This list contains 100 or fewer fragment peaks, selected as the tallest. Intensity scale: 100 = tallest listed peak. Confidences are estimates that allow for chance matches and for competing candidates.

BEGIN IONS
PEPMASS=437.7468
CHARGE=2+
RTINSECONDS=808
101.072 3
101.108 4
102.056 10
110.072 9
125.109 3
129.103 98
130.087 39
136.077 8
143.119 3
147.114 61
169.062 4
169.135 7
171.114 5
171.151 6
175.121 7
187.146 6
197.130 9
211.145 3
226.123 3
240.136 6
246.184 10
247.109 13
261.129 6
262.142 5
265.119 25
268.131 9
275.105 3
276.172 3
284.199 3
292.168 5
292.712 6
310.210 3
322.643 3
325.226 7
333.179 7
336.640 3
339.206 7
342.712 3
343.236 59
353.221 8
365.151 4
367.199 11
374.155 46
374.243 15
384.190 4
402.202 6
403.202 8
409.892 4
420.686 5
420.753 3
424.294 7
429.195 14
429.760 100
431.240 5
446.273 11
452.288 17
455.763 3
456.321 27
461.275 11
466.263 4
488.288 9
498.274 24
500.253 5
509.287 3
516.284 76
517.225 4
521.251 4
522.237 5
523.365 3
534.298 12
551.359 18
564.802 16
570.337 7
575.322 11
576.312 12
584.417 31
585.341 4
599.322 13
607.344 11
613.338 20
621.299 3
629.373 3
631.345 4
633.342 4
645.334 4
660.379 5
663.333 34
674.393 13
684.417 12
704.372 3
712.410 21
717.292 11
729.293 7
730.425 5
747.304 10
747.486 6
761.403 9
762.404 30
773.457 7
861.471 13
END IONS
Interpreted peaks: 101.108 immonium K, 129.103 y1-H2O, 130.087 y1-NH3, 143.119 a2, 147.114 y1, 171.114 b2, 633.342 y7, 704.372 y8, 761.403 y9
Peptide call: LGAGAVMGAK [fairly confident, 90%]
Modified residues: none; Formula: C37H67N11O11S; Calculated monoisotopic mass: 873.4742 Da; Precursor error: +5.5 ppm; Explained intensity: 18%; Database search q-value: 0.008; Observed mass: 873.479 Da; Stretches of unproven order: G4-A9

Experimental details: Recorded for this sample: material: cells; genotype: wild type; treatment: electron donor: ethanol; dose: 20 mM; medium: sulfate basal medium with cobalt and vitamin B12; time: mid-exponential phase. Enzyme used for proteolysis: trypsin. Which instrument and fragmentation? Orbitrap Exploris 480 and HCD.